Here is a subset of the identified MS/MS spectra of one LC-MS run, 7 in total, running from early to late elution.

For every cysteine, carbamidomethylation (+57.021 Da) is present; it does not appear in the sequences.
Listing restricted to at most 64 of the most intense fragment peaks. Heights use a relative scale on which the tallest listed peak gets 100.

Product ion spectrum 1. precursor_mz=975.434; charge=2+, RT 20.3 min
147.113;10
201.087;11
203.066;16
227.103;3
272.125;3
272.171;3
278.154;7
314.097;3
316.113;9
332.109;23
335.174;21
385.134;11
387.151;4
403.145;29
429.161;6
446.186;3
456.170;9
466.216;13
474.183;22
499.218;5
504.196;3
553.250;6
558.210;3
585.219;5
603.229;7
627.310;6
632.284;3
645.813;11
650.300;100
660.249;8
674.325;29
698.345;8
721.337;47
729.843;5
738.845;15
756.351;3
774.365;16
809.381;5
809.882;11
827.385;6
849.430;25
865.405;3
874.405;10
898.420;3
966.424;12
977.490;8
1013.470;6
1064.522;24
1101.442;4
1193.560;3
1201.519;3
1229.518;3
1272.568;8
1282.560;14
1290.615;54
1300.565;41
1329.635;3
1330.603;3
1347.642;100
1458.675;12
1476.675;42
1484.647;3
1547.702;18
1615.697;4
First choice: SDEAAEGPESQKAPSMGMK (0.99)
Mods: none | Explained intensity: 94% | Species: Sordaria macrospora | Measured neutral mass: 1948.853 Da
Fragment assignments:
147.113;10 (y1)
201.087;11 (int(EA))
203.066;16 (b2)
227.103;3 (int(PE))
272.125;3 (int(EAA))
272.171;3 (?)
278.154;7 (y2)
314.097;3 (b3-H2O)
316.113;9 (int(DEA))
332.109;23 (b3)
335.174;21 (y3)
385.134;11 (b4-H2O)
387.151;4 (int(DEAA))
403.145;29 (b4)
429.161;6 (?)
446.186;3 (a5)
456.170;9 (b5-H2O)
466.216;13 (y4)
474.183;22 (b5)
499.218;5 (?)
504.196;3 (int(PSMGM))
553.250;6 (y5)
558.210;3 (?)
585.219;5 (b6-H2O)
603.229;7 (b6)
627.310;6 (?)
632.284;3 (y6-H2O)
645.813;11 (y12++)
650.300;100 (y6)
660.249;8 (b7)
674.325;29 (y13++)
698.345;8 (?)
721.337;47 (y7)
729.843;5 (y14-H2O++)
738.845;15 (y14++)
756.351;3 (?)
774.365;16 (y15++)
809.381;5 (?)
809.882;11 (y16++)
827.385;6 (?)
849.430;25 (y8)
865.405;3 (y17-H2O++)
874.405;10 (y17++)
898.420;3 (?)
966.424;12 (precursor-H2O++)
977.490;8 (y9)
1013.470;6 (?)
1064.522;24 (y10)
1101.442;4 (b11)
1193.560;3 (y11)
1201.519;3 (?)
1229.518;3 (b12)
1272.568;8 (a13)
1282.560;14 (b13-H2O)
1290.615;54 (y12)
1300.565;41 (b13)
1329.635;3 (y13-H2O)
1330.603;3 (y13-NH3)
1347.642;100 (y13)
1458.675;12 (y14-H2O)
1476.675;42 (y14)
1484.647;3 (b15)
1547.702;18 (y15)
1615.697;4 (b16)

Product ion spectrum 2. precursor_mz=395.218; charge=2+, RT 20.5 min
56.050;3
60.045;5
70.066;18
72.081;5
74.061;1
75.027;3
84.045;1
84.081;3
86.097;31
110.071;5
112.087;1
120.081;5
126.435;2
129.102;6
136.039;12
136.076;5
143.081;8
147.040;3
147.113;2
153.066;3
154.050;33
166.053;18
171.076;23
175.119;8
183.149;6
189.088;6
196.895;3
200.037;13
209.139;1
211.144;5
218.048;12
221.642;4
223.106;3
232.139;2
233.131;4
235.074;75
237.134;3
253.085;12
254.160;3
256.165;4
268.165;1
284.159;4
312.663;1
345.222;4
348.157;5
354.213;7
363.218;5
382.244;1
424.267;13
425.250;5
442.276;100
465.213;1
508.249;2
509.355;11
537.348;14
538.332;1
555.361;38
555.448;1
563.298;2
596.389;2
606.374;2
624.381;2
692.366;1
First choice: SM[+15.9949]IPLGR (0.99)
Mods: oxidation on M2 | Explained intensity: 61% | Species: Sordaria macrospora | Measured neutral mass: 788.421 Da
Fragment assignments:
56.050;3 (?)
60.045;5 (a1)
70.066;18 (immonium P)
72.081;5 (?)
74.061;1 (?)
75.027;3 (?)
84.045;1 (?)
84.081;3 (?)
86.097;31 (immonium L/I)
110.071;5 (?)
112.087;1 (immonium R-NH3)
120.081;5 (?)
126.435;2 (?)
129.102;6 (?)
136.039;12 (?)
136.076;5 (?)
143.081;8 (?)
147.040;3 (?)
147.113;2 (?)
153.066;3 (?)
154.050;33 (?)
166.053;18 (?)
171.076;23 (b2-CH4SO)
175.119;8 (y1)
183.149;6 (int(IP-CO))
189.088;6 (?)
196.895;3 (?)
200.037;13 (?)
209.139;1 (?)
211.144;5 (int(IP))
218.048;12 (?)
221.642;4 (y4++)
223.106;3 (?)
232.139;2 (y2)
233.131;4 (?)
235.074;75 (b2)
237.134;3 (?)
253.085;12 (?)
254.160;3 (?)
256.165;4 (?)
268.165;1 (int(PLG))
284.159;4 (b3-CH4SO)
312.663;1 (?)
345.222;4 (y3)
348.157;5 (b3)
354.213;7 (?)
363.218;5 (precursor-CH4SO++)
382.244;1 (?)
424.267;13 (y4-H2O)
425.250;5 (y4-NH3)
442.276;100 (y4)
465.213;1 (?)
508.249;2 (?)
509.355;11 (?)
537.348;14 (?)
538.332;1 (y5-NH3)
555.361;38 (y5)
555.448;1 (?)
563.298;2 (?)
596.389;2 (?)
606.374;2 (?)
624.381;2 (?)
692.366;1 (?)

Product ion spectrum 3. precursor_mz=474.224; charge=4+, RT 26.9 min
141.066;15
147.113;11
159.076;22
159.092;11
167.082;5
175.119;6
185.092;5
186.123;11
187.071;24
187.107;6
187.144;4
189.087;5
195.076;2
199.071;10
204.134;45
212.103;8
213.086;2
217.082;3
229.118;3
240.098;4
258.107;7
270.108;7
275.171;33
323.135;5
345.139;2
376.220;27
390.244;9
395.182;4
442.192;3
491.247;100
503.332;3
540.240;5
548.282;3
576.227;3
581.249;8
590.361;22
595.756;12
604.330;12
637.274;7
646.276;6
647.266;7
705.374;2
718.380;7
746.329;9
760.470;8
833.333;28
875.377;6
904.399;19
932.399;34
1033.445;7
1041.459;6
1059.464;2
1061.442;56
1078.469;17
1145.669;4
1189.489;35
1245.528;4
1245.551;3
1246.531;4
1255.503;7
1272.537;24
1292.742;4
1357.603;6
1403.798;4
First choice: GEAWHHDVEQTIDTAGK (0.99)
Mods: none | Explained intensity: 64% | Species: Sordaria macrospora | Measured neutral mass: 1892.867 Da
Fragment assignments:
141.066;15 (?)
147.113;11 (y1)
159.076;22 (a2)
159.092;11 (immonium W)
167.082;5 (?)
175.119;6 (?)
185.092;5 (?)
186.123;11 (y2-H2O)
187.071;24 (b2)
187.107;6 (y2-NH3)
187.144;4 (?)
189.087;5 (int(DT-CO))
195.076;2 (?)
199.071;10 (int(DT-H2O))
204.134;45 (y2)
212.103;8 (?)
213.086;2 (?)
217.082;3 (int(DT))
229.118;3 (int(VE))
240.098;4 (b3-H2O)
258.107;7 (b3)
270.108;7 (?)
275.171;33 (y3)
323.135;5 (?)
345.139;2 (int(DTAG))
376.220;27 (y4)
390.244;9 (?)
395.182;4 (int(AWH))
442.192;3 (?)
491.247;100 (y5)
503.332;3 (?)
540.240;5 (?)
548.282;3 (?)
576.227;3 (?)
581.249;8 (b5)
590.361;22 (?)
595.756;12 (?)
604.330;12 (y6)
637.274;7 (?)
646.276;6 (?)
647.266;7 (?)
705.374;2 (y7)
718.380;7 (?)
746.329;9 (?)
760.470;8 (?)
833.333;28 (b7)
875.377;6 (?)
904.399;19 (?)
932.399;34 (b8)
1033.445;7 (a9)
1041.459;6 (?)
1059.464;2 (?)
1061.442;56 (b9)
1078.469;17 (?)
1145.669;4 (?)
1189.489;35 (?)
1245.528;4 (?)
1245.551;3 (?)
1246.531;4 (?)
1255.503;7 (?)
1272.537;24 (b11-H2O)
1292.742;4 (?)
1357.603;6 (?)
1403.798;4 (?)

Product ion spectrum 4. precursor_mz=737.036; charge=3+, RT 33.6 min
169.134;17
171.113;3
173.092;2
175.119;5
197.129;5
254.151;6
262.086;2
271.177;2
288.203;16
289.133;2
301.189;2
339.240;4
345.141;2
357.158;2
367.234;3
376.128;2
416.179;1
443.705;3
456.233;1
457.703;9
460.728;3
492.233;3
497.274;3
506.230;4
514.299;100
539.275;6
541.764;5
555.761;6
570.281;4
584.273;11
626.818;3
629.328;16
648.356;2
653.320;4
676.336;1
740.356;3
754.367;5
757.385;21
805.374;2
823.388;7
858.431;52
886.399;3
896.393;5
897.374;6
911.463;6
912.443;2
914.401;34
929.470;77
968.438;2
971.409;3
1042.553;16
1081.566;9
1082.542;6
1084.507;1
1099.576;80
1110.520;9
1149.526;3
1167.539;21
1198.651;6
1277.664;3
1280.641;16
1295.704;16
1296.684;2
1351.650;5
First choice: KCHLNTCPVGIATQDPELR (0.99)
Mods: only the fixed ones | Explained intensity: 91% | Species: Sordaria macrospora | Measured neutral mass: 2208.086 Da
Fragment assignments:
169.134;17 (int(PV-CO))
171.113;3 (int(GI))
173.092;2 (int(AT))
175.119;5 (y1)
197.129;5 (int(PV))
254.151;6 (int(PVG))
262.086;2 (int(TC))
271.177;2 (y2-NH3)
288.203;16 (y2)
289.133;2 (b2)
301.189;2 (?)
339.240;4 (?)
345.141;2 (int(TQD))
357.158;2 (int(CPV))
367.234;3 (int(PVGI))
376.128;2 (int(NTC))
416.179;1 (int(ATQD))
443.705;3 (?)
456.233;1 (y8-H2O++)
457.703;9 (b7++)
460.728;3 (?)
492.233;3 (?)
497.274;3 (y4-NH3)
506.230;4 (b8++)
514.299;100 (y4)
539.275;6 (b4)
541.764;5 (?)
555.761;6 (b9++)
570.281;4 (?)
584.273;11 (b10++)
626.818;3 (?)
629.328;16 (y5)
648.356;2 (y12++)
653.320;4 (b5)
676.336;1 (b12++)
740.356;3 (y6-NH3)
754.367;5 (b6)
757.385;21 (y6)
805.374;2 (?)
823.388;7 (?)
858.431;52 (y7)
886.399;3 (a7)
896.393;5 (b7-H2O)
897.374;6 (b7-NH3)
911.463;6 (y8-H2O)
912.443;2 (y8-NH3)
914.401;34 (b7)
929.470;77 (y8)
968.438;2 (?)
971.409;3 (?)
1042.553;16 (y9)
1081.566;9 (y10-H2O)
1082.542;6 (y10-NH3)
1084.507;1 (?)
1099.576;80 (y10)
1110.520;9 (b9)
1149.526;3 (b10-H2O)
1167.539;21 (b10)
1198.651;6 (y11)
1277.664;3 (?)
1280.641;16 (?)
1295.704;16 (y12)
1296.684;2 (?)
1351.650;5 (b12)

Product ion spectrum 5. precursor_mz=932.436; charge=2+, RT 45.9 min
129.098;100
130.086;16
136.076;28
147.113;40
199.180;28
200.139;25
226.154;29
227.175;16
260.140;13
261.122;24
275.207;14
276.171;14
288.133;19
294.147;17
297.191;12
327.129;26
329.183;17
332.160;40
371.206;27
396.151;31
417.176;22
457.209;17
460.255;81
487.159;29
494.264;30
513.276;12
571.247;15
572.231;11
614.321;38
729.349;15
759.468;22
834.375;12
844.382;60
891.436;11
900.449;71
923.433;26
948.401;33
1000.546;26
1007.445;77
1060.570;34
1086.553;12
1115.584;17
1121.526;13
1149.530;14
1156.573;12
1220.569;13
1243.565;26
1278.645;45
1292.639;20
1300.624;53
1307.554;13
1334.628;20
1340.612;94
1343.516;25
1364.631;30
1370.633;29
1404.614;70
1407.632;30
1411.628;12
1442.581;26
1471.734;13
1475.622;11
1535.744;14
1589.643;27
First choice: KPYAPPFNDYVDYM[+15.9949]K (0.99)
Mods: oxidation on M14 | Explained intensity: 34% | Species: Sordaria macrospora | Measured neutral mass: 1862.857 Da
Fragment assignments:
129.098;100 (?)
130.086;16 (y1-NH3)
136.076;28 (immonium Y)
147.113;40 (y1)
199.180;28 (?)
200.139;25 (?)
226.154;29 (b2)
227.175;16 (?)
260.140;13 (?)
261.122;24 (?)
275.207;14 (?)
276.171;14 (?)
288.133;19 (?)
294.147;17 (y2)
297.191;12 (?)
327.129;26 (?)
329.183;17 (?)
332.160;40 (int(PYA))
371.206;27 (b3-H2O)
396.151;31 (?)
417.176;22 (?)
457.209;17 (y3)
460.255;81 (b4)
487.159;29 (?)
494.264;30 (?)
513.276;12 (?)
571.247;15 (int(PPFND))
572.231;11 (y4)
614.321;38 (?)
729.349;15 (?)
759.468;22 (?)
834.375;12 (y6)
844.382;60 (?)
891.436;11 (?)
900.449;71 (?)
923.433;26 (precursor-H2O++)
948.401;33 (?)
1000.546;26 (?)
1007.445;77 (?)
1060.570;34 (?)
1086.553;12 (?)
1115.584;17 (?)
1121.526;13 (?)
1149.530;14 (?)
1156.573;12 (?)
1220.569;13 (?)
1243.565;26 (y10-CH4SO)
1278.645;45 (?)
1292.639;20 (b11)
1300.624;53 (?)
1307.554;13 (y10)
1334.628;20 (?)
1340.612;94 (y11-CH4SO)
1343.516;25 (?)
1364.631;30 (?)
1370.633;29 (?)
1404.614;70 (y11)
1407.632;30 (b12)
1411.628;12 (?)
1442.581;26 (?)
1471.734;13 (?)
1475.622;11 (y12)
1535.744;14 (?)
1589.643;27 (?)

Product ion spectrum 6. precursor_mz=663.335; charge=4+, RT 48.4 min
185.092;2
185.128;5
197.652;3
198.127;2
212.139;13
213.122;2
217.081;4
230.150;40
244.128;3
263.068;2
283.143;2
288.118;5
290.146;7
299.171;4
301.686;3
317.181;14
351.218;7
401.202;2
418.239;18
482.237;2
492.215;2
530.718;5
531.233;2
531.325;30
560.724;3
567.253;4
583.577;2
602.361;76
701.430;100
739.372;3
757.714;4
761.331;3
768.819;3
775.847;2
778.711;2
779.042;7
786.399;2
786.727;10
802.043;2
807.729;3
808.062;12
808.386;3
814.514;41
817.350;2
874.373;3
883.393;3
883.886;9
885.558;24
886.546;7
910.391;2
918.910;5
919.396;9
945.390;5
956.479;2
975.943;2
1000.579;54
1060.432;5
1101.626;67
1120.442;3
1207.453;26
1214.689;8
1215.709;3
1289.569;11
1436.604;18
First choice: TKSPSTHGSYQDM[+15.9949]ITDAIVALKDR (0.99)
Mods: oxidation on M13 | Explained intensity: 79% | Species: Sordaria macrospora | Measured neutral mass: 2649.311 Da
Fragment assignments:
185.092;2 (int(SP))
185.128;5 (int(AI))
197.652;3 (?)
198.127;2 (?)
212.139;13 (b2-H2O)
213.122;2 (b2-NH3)
217.081;4 (int(TD))
230.150;40 (b2)
244.128;3 (int(KD))
263.068;2 (int(DM[+15.9949]))
283.143;2 (?)
288.118;5 (int(TDA))
290.146;7 (y2)
299.171;4 (b3-H2O)
301.686;3 (y5++)
317.181;14 (b3)
351.218;7 (y6++)
401.202;2 (int(ITDA))
418.239;18 (y3)
482.237;2 (?)
492.215;2 (?)
530.718;5 (?)
531.233;2 (?)
531.325;30 (y4)
560.724;3 (?)
567.253;4 (int(PSTHGS))
583.577;2 (?)
602.361;76 (y5)
701.430;100 (y6)
739.372;3 (b7)
757.714;4 (?)
761.331;3 (?)
768.819;3 (?)
775.847;2 (?)
778.711;2 (y21+++)
779.042;7 (?)
786.399;2 (?)
786.727;10 (?)
802.043;2 (?)
807.729;3 (y22+++)
808.062;12 (?)
808.386;3 (?)
814.514;41 (y7)
817.350;2 (?)
874.373;3 (b16-H2O++)
883.393;3 (b16++)
883.886;9 (?)
885.558;24 (y8)
886.546;7 (?)
910.391;2 (b17-NH3++)
918.910;5 (b17++)
919.396;9 (?)
945.390;5 (?)
956.479;2 (y17++)
975.943;2 (?)
1000.579;54 (y9)
1060.432;5 (?)
1101.626;67 (y10)
1120.442;3 (?)
1207.453;26 (?)
1214.689;8 (?)
1215.709;3 (?)
1289.569;11 (b12)
1436.604;18 (b13)

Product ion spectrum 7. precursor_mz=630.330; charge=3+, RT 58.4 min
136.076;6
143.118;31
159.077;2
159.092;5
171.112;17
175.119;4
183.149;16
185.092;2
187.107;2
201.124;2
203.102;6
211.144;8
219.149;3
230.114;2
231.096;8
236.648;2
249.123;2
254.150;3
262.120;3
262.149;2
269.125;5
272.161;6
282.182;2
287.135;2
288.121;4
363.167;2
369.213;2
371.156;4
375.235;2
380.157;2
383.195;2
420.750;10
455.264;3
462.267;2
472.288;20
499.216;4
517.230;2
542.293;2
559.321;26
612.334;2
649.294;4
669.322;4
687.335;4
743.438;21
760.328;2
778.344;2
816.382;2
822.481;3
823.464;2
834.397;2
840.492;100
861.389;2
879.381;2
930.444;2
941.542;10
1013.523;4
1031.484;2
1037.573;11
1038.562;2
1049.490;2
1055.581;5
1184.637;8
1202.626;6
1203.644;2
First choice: AVTEGTQFNTPLASPLSR (0.99)
Mods: none | Explained intensity: 88% | Species: Sordaria macrospora | Measured neutral mass: 1887.968 Da
Fragment assignments:
136.076;6 (?)
143.118;31 (a2)
159.077;2 (int(GT))
159.092;5 (?)
171.112;17 (b2)
175.119;4 (y1)
183.149;16 (int(PL-CO))
185.092;2 (int(SP))
187.107;2 (?)
201.124;2 (int(VT))
203.102;6 (int(TE-CO))
211.144;8 (int(PL))
219.149;3 (?)
230.114;2 (int(TQ))
231.096;8 (int(TE))
236.648;2 (y4++)
249.123;2 (?)
254.150;3 (b3-H2O)
262.120;3 (int(FN))
262.149;2 (y2)
269.125;5 (int(GTQ-H2O))
272.161;6 (b3)
282.182;2 (int(PLA))
287.135;2 (int(GTQ))
288.121;4 (int(TEG))
363.167;2 (int(FNT))
369.213;2 (int(PLAS))
371.156;4 (?)
375.235;2 (y3)
380.157;2 (?)
383.195;2 (b4-H2O)
420.750;10 (y8++)
455.264;3 (y4-NH3)
462.267;2 (y9-H2O++)
472.288;20 (y4)
499.216;4 (?)
517.230;2 (?)
542.293;2 (y5-NH3)
559.321;26 (y5)
612.334;2 (?)
649.294;4 (?)
669.322;4 (b7-H2O)
687.335;4 (b7)
743.438;21 (y7)
760.328;2 (?)
778.344;2 (?)
816.382;2 (b8-H2O)
822.481;3 (y8-H2O)
823.464;2 (y8-NH3)
834.397;2 (b8)
840.492;100 (y8)
861.389;2 (?)
879.381;2 (?)
930.444;2 (b9-H2O)
941.542;10 (y9)
1013.523;4 (?)
1031.484;2 (b10-H2O)
1037.573;11 (y10-H2O)
1038.562;2 (y10-NH3)
1049.490;2 (b10)
1055.581;5 (y10)
1184.637;8 (y11-H2O)
1202.626;6 (?)
1203.644;2 (?)

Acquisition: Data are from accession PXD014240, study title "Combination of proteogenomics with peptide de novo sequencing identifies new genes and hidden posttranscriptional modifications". The specimen is from Sordaria macrospora. Recorded for this sample: strain: R19027 (wild type); genotype: wild type; genome: PRJNA391581; material: mycelium; time: 7 days; medium: BMM liquid medium; method: trypsin digestion, pH 8. Proteins were subjected to digestion with trypsin.